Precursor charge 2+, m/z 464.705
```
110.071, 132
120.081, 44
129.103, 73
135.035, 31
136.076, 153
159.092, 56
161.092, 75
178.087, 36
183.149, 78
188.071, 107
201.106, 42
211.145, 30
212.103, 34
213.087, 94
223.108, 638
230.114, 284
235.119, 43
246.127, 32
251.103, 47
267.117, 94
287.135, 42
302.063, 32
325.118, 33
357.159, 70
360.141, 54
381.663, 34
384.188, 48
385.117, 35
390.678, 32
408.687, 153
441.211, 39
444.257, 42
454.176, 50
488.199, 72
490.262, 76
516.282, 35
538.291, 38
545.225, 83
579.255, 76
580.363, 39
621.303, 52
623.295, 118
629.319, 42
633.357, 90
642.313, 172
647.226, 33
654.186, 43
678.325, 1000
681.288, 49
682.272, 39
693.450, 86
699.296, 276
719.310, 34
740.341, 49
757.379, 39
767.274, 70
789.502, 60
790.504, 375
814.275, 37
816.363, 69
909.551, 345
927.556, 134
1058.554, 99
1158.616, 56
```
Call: MPMQGPGPN
Probability: 99%
Mods: none; Chemical formula: C38H61N11O12S2; Calculated mass: 927.3943 Da; Share of listed intensity explained: 18%; Bonds covered: 5 of 8; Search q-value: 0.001; Protein: Protein SSXT (SS18, Q15532); Organism: Homo sapiens; Precursor neutral mass: 927.395 Da
Fragment matches: 230.11: y2; 287.14: y3; 384.19: y4; 441.21: y5; 360.14: b3; 488.20: b4; 545.23: b5; 699.30: b7; 212.10: y2-18; 213.09: y2-17; 681.29: b7-18; 682.27: b7-17; 201.11: a2

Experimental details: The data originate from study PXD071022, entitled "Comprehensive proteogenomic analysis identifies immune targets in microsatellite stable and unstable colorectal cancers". Sample source (organism): Homo sapiens. Recorded for this sample: material: primary tumor tissue (colon); clinical group: colorectal adenocarcinoma; extract: HLA class I peptides (W6/32 immunoprecipitation). Protease: none. Instrument | Orbitrap Ascend.